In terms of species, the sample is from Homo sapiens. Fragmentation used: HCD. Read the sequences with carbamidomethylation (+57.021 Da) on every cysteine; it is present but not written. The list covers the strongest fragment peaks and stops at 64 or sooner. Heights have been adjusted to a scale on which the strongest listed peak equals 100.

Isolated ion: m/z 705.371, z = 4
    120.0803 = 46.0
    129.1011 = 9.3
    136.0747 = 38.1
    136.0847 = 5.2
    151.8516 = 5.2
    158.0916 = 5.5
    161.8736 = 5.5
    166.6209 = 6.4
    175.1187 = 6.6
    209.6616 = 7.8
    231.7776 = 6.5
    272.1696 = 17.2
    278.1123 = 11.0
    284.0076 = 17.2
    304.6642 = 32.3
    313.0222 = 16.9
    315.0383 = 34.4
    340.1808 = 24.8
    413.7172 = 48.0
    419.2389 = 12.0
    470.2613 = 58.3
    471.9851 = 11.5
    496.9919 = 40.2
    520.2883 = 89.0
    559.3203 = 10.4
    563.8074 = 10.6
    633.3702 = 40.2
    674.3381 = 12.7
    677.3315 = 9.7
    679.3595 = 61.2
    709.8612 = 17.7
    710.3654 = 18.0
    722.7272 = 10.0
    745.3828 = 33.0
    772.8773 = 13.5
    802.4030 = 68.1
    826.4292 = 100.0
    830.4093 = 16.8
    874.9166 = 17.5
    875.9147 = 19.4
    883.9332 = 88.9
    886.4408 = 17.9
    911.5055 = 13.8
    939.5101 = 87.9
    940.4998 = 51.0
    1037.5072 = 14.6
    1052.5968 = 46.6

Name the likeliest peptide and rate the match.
{"RHINSAFLIYNAADDKENLITFPR": "very strong"}

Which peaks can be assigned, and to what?
175.1187 is y1 +R; 272.1696 is y2 +P; 419.2389 is y3 +F; 520.2883 is y4 +T; 633.3702 is y5 +I; 559.3203 is y9++; 674.3381 is y11++ +DD; 709.8612 is y12++ +A; 745.3828 is y13++ +A; 802.4030 is y14++ +N; 883.9332 is y15++ +Y; 304.6642 is b5++; 679.3595 is b6 +A; 340.1808 is b6++; 826.4292 is b7 +F; 413.7172 is b7++; 939.5101 is b8 +L; 470.2613 is b8++; 1052.5968 is b9 +I; 158.0916 is y1-NH3; 278.1123 is int(YN); 120.0803 is imm(F); 136.0747 is imm(Y); 710.3654 is y12++ 13C

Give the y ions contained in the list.
y1, y2, y3, y4, y5, y9, y11, y12, y13, y14 and y15.

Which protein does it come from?
Acetyl-coenzyme A thioesterase (ACOT12, Q8WYK0), residues 279 to 302.

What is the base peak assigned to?
The identity of the m/z 826.4292 peak is b7: the first 7 residues (RHINSAF), charge 1+.

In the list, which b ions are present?
b5, b6, b7, b8 and b9.